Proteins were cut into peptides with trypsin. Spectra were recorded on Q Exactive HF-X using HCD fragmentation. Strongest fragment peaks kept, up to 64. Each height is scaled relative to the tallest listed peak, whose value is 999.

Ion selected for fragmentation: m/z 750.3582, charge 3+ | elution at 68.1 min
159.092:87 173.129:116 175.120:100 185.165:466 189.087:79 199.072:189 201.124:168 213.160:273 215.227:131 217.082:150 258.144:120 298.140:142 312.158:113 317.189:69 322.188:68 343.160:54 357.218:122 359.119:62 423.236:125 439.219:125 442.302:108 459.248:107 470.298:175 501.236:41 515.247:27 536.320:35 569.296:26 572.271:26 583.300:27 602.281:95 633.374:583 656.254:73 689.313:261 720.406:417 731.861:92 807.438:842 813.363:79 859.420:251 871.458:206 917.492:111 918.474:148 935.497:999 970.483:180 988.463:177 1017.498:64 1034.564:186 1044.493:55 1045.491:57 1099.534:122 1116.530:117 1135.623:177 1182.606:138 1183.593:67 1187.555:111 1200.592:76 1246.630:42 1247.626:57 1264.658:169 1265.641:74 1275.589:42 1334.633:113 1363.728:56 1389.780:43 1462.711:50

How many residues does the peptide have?
Number of residues: 19.

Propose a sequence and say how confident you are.
ESVENDIKFAQEGISYYEK (confidence 99%)

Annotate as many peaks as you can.
189.087  a2
199.072  b2-H2O
217.082  b2
258.144  y2-H2O
298.140  b3-H2O
343.160  int(VEN)
359.119  int(END)
439.219  y3
602.281  y4
656.254  b6-H2O
689.313  y5
731.861  y12++
859.420  y7
988.463  y8
1044.493  b9-H2O
1045.491  b9-NH3
1116.530  y9
1187.555  y10
1334.633  y11
1462.711  y12

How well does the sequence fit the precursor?
Referenced to the computed m/z of 750.3585, the error is -0.3 ppm.